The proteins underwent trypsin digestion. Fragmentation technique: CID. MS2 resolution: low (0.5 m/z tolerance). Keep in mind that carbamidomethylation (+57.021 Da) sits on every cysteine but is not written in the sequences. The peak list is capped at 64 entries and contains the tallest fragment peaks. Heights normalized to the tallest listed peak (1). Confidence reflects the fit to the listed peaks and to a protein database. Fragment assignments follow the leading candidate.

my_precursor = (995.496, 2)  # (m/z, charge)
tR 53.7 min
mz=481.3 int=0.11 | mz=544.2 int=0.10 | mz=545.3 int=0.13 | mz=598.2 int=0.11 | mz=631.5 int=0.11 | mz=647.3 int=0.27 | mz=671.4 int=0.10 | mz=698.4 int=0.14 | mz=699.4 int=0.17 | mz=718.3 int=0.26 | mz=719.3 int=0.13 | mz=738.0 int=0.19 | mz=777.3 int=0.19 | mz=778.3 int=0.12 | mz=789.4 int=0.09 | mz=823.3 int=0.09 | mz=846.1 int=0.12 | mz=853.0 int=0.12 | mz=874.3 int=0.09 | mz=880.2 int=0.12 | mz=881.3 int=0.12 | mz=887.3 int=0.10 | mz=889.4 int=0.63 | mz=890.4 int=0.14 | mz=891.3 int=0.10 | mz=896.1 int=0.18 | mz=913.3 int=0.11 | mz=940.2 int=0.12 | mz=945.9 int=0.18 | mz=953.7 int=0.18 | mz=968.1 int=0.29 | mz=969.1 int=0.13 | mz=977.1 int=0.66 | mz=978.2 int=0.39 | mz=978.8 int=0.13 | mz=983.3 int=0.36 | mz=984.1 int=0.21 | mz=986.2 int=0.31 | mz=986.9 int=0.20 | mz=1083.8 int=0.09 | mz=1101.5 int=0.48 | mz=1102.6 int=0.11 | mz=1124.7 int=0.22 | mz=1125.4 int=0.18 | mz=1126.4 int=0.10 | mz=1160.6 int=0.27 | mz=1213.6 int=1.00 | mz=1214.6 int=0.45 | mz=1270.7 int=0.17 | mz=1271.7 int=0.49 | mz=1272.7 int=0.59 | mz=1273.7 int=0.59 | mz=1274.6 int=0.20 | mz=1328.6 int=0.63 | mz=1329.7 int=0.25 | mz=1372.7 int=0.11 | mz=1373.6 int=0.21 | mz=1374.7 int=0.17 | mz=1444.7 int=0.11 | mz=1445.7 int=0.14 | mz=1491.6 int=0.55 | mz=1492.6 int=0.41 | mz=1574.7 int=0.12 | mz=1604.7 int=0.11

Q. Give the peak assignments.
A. 481.3 [b5-18] | 544.2 [y4] | 777.3 [b7] | 778.3 [b7 isotope] | 874.3 [b8] | 889.4 [y7] | 890.4 [y7 isotope] | 896.1 [y15^2+] | 986.2 [prec-18^2+] | 1101.5 [b10] | 1102.6 [b10 isotope] | 1213.6 [y10] | 1214.6 [y10 isotope] | 1328.6 [y11] | 1329.7 [y11 isotope] | 1491.6 [y12] | 1492.6 [y12 isotope] | 1574.7 [b14] | 1604.7 [y13]

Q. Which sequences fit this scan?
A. AQVSIYDPQVTEDQIQR
Posterior probability: 99%

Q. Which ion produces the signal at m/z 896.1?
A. The peak at m/z 896.1 is y15^2+: the last 15 residues (VSIYDPQVTEDQIQR), charge 2+.